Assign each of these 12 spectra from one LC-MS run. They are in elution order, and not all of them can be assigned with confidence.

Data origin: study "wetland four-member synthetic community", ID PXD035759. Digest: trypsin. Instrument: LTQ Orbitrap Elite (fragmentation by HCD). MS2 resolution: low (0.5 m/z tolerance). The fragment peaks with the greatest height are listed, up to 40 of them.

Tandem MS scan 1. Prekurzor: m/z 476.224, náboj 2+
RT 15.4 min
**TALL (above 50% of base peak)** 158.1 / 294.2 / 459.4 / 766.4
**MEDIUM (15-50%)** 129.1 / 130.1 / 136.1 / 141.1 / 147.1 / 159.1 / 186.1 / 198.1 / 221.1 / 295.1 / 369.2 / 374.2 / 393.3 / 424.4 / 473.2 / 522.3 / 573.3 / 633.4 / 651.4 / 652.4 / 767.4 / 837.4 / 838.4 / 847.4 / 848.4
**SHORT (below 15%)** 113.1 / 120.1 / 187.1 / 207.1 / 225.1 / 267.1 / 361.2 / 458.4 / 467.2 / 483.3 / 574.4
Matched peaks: 766.4 (y6); 158.1 (a2); 294.2 (y2); 147.1 (y1); 767.4 (y6 isotope); 651.4 (y5); 186.1 (b2); 393.3 (y3); 837.4 (y7); 129.1 (y1-18); 522.3 (y4); 838.4 (y7 isotope); 652.4 (y5 isotope); 633.4 (y5-18); 467.2 (prec-18^2+); 120.1 (F immonium)
Best hit: NADEEVFK (99%)
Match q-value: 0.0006

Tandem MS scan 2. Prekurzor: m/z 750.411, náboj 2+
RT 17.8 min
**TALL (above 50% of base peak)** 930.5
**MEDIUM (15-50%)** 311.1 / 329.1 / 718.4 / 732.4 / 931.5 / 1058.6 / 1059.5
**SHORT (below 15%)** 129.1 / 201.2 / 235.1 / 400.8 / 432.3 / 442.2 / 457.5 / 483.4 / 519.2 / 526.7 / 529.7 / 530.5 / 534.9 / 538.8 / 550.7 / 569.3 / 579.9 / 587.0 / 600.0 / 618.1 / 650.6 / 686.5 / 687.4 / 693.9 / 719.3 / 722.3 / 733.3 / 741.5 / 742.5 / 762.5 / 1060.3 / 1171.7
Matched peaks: 930.5 (y9); 931.5 (y9 isotope); 311.1 (b3-18); 329.1 (b3); 1058.6 (y10); 1059.5 (y10 isotope); 718.4 (y7); 741.5 (prec-18^2+); 650.6 (y12^2+ or b6-17); 1171.7 (y11); 693.9 (y13^2+); 442.2 (b4); 529.7 (y10^2+); 719.3 (y7 isotope); 201.2 (b2)
Best hit: LSQIKPDSIGQASR (90%)
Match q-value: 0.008

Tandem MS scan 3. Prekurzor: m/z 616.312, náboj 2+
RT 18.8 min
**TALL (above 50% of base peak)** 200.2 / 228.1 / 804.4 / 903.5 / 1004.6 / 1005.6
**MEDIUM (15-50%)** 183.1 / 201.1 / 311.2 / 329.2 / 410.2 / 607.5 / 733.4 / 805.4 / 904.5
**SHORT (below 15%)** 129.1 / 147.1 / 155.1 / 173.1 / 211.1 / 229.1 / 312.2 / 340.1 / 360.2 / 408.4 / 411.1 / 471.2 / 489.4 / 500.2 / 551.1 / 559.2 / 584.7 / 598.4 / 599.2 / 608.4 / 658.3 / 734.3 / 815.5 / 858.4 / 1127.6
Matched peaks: 200.2 (a2); 1004.6 (y9); 804.4 (y7); 903.5 (y8); 1005.6 (y9 isotope); 228.1 (b2); 311.2 (b3-18); 607.5 (prec-18^2+); 805.4 (y7 isotope); 904.5 (y8 isotope); 733.4 (y6); 329.2 (b3); 410.2 (b4-18); 360.2 (y3); 489.4 (y4); 734.3 (y6 isotope); 147.1 (y1); 559.2 (y10^2+); 211.1 (b2-17); 129.1 (y1-18); 411.1 (b4-18 isotope)
Best hit: NLTVADEENVK (99%)
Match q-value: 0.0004

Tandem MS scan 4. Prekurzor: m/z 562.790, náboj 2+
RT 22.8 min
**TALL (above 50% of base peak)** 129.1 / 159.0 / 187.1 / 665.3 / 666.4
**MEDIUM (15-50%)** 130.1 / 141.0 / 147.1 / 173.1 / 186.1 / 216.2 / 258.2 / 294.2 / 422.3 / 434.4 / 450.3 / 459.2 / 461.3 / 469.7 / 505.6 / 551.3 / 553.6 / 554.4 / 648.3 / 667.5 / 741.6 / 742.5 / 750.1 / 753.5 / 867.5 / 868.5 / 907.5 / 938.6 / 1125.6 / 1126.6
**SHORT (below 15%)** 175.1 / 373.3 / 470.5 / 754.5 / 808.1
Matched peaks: 187.1 (b2); 666.4 (y5); 159.0 (a2); 129.1 (y1-18); 469.7 (y8^2+); 867.5 (y7); 753.5 (y6); 551.3 (y4-18); 938.6 (y8); 294.2 (y2); 505.6 (y9^2+); 667.5 (y5 isotope); 147.1 (y1); 258.2 (b3); 422.3 (y3); 434.4 (y7^2+); 868.5 (y7 isotope); 459.2 (b5); 754.5 (y6 isotope)
Best hit: DAANSPFKFK (99%)
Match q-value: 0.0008

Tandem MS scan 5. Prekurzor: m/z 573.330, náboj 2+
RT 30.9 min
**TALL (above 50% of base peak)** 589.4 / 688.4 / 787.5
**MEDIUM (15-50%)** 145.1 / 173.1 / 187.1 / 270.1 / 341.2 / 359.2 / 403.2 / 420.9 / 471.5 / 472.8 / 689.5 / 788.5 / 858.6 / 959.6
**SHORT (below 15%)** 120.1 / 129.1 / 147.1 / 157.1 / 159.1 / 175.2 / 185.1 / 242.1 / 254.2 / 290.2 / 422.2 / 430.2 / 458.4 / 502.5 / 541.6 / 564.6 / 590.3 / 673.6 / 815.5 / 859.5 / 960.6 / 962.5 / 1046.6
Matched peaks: 688.4 (y6); 589.4 (y5); 787.5 (y7); 471.5 (y9-18^2+); 689.5 (y6 isotope); 858.6 (y8); 341.2 (b4-18); 959.6 (y9); 788.5 (y7 isotope); 270.1 (b3-18); 359.2 (b4); 187.1 (b2); 403.2 (y3); 1046.6 (y10); 590.3 (y5 isotope); 458.4 (b5); 175.2 (y1); 159.1 (a2); 502.5 (y4); 157.1 (y1-18); 960.6 (y9 isotope); 859.5 (y8 isotope); 564.6 (prec-18^2+); 290.2 (y2)
Best hit: VSTAVVSVLDR (99%)
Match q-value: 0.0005

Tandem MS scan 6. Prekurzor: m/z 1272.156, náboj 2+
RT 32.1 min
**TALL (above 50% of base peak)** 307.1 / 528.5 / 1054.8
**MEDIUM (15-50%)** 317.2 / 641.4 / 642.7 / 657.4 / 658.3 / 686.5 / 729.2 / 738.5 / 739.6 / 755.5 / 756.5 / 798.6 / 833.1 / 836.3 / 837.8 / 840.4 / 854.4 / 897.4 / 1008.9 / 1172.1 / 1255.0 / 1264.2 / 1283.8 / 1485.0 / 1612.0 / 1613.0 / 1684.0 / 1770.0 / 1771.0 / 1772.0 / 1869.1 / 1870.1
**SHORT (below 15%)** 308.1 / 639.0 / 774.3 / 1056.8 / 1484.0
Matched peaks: 528.5 (y4); 1054.8 (y9); 1771.0 (y17 isotope); 1770.0 (y17); 854.4 (y7); 657.4 (b7-18); 755.5 (y6); 1283.8 (y11); 641.4 (y5); 1869.1 (y18); 1612.0 (y15); 833.1 (y16-18^2+); 738.5 (y6-17); 1172.1 (y23^2+); 1870.1 (y18 isotope); 774.3 (b8); 1484.0 (y13)
Best hit: AETNTSAVSAGATVNDSIVNLPQRK (90%)
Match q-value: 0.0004

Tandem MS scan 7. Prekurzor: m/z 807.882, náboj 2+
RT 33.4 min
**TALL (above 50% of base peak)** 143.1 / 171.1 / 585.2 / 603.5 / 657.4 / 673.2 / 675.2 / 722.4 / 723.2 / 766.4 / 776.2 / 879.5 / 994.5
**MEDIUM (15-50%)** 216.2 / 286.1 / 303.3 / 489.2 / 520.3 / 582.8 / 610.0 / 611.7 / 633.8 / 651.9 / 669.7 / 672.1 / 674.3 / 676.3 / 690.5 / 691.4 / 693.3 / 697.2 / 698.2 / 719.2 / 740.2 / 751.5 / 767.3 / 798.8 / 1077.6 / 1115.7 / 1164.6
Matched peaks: 143.1 (a2); 994.5 (y7); 879.5 (y6); 766.4 (y5); 171.1 (b2); 767.3 (y5 isotope); 798.8 (prec-18^2+); 303.3 (y2); 489.2 (y3)
Best hit: GLTDSM(ox)DLYNWRK (99%)
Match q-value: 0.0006

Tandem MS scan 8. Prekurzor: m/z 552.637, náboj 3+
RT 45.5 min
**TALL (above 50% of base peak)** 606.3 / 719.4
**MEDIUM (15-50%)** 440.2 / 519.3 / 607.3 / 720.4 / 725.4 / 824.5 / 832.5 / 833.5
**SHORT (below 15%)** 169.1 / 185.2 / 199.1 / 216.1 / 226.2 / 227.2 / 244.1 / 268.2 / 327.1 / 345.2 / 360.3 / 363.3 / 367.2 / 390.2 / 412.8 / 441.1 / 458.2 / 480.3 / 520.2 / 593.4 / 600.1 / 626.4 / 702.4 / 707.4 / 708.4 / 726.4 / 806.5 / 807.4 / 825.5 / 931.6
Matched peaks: 606.3 (y5); 719.4 (y6); 832.5 (y7); 607.3 (y5 isotope); 720.4 (y6 isotope); 440.2 (b4-18); 725.4 (b7); 519.3 (y4); 824.5 (b8); 833.5 (y7 isotope); 412.8 (b8^2+); 244.1 (b2); 327.1 (b3-18); 931.6 (y8); 806.5 (b8-18); 458.2 (b4); 390.2 (y3); 707.4 (b7-18 or y13^2+); 726.4 (b7 isotope); 626.4 (b6); 216.1 (a2); 600.1 (y11^2+); 825.5 (b8 isotope); 345.2 (b3); 226.2 (b2-18); 360.3 (y6^2+); 520.2 (y4 isotope); 702.4 (y6-17); 363.3 (b7^2+)
Best hit: NETIPAVVLLSEQSR (99%)
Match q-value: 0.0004

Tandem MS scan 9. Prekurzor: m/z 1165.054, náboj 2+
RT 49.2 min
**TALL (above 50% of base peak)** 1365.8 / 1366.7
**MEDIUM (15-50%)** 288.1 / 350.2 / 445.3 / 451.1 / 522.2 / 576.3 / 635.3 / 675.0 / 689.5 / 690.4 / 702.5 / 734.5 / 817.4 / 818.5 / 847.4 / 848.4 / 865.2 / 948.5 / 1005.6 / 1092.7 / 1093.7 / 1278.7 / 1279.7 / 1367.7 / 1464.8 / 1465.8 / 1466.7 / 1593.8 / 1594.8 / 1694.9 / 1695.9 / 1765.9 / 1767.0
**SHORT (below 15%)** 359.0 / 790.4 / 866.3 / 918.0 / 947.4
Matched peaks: 1365.8 (y13); 1366.7 (y13 isotope); 1464.8 (y14); 1465.8 (y14 isotope); 1593.8 (y15); 1694.9 (y16); 1005.6 (y9); 1278.7 (y12); 576.3 (y5); 445.3 (y4); 1092.7 (y10); 1765.9 (y17); 847.4 (b8-18); 1279.7 (y12 isotope); 1767.0 (y17 isotope); 1695.9 (y16 isotope); 1093.7 (y10 isotope); 848.4 (b8-18 isotope); 948.5 (y8); 1594.8 (y15 isotope); 689.5 (y6); 635.3 (b6); 817.4 (y7)
Best hit: LTGEYATEVSDASGMQLMNIAK (99%)
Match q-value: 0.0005

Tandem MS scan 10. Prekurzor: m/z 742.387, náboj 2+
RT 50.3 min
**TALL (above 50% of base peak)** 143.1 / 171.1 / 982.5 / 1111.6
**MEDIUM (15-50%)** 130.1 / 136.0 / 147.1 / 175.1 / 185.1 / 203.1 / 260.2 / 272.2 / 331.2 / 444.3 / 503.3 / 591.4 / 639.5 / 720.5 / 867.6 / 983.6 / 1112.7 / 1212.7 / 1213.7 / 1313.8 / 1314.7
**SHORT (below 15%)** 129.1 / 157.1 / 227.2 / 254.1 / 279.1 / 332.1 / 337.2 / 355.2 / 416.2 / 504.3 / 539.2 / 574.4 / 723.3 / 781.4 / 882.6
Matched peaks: 143.1 (a2); 171.1 (b2); 982.5 (y8); 1111.6 (y9); 1313.8 (y11); 1212.7 (y10); 331.2 (y3); 983.6 (y8 isotope); 591.4 (y5); 867.6 (y7); 1314.7 (y11 isotope); 130.1 (y1-17); 720.5 (y6); 1112.7 (y9 isotope); 272.2 (b3); 260.2 (y2); 147.1 (y1); 1213.7 (y10 isotope); 444.3 (y4); 355.2 (b4-18); 129.1 (y1-18); 254.1 (b3-18); 574.4 (y5-17)
Best hit: AVTTEDFEFLALK (99%)
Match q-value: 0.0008

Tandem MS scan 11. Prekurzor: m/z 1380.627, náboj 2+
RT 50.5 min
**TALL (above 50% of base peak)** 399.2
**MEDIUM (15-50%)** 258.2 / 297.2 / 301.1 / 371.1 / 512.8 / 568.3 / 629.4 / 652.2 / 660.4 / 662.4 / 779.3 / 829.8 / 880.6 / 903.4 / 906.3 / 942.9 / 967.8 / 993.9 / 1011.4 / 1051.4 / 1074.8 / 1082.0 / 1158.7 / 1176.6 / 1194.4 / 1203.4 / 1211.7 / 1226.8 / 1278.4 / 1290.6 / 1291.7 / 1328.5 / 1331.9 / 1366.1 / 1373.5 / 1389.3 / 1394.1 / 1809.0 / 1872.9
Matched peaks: 399.2 (b4); 1176.6 (y10); 993.9 (y18^2+); 1011.4 (y9-18); 1158.7 (y10-18)
Best hit: IVDAIFDDPNGNSIIM(ox)DTDYTGMAR (30%); alternatively IVDAIFDDPNGNSIIMDTDYTGM(ox)AR (25%)

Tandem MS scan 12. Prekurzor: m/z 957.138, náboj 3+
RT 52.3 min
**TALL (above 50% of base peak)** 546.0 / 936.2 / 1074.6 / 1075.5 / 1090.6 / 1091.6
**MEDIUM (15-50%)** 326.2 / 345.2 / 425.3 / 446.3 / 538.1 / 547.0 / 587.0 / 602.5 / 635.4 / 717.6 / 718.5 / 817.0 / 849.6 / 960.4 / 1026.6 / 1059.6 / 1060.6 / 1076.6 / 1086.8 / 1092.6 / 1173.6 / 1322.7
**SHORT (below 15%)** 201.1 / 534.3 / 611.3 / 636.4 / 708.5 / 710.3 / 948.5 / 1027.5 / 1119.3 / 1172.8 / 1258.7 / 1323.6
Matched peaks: 1090.6 (y10); 546.0 (y10^2+); 1091.6 (y10 isotope); 602.5 (y6); 635.4 (b5); 1059.6 (b9); 717.6 (y7); 345.2 (y3); 446.3 (y4); 1322.7 (y12); 1060.6 (b9 isotope); 960.4 (b8); 849.6 (y15^2+); 587.0 (b10^2+); 636.4 (b5 isotope); 534.3 (b4); 611.3 (y11^2+); 1323.6 (y12 isotope); 1172.8 (b10)
Best hit: YKELTPDLVIM(ox)DITMPEM(ox)DGVTAVR (60%); alternatively YKELTPDLVIMDITM(ox)PEM(ox)DGVTAVR (30%); alternatively YKELTPDLVIM(ox)DITM(ox)PEMDGVTAVR (10%)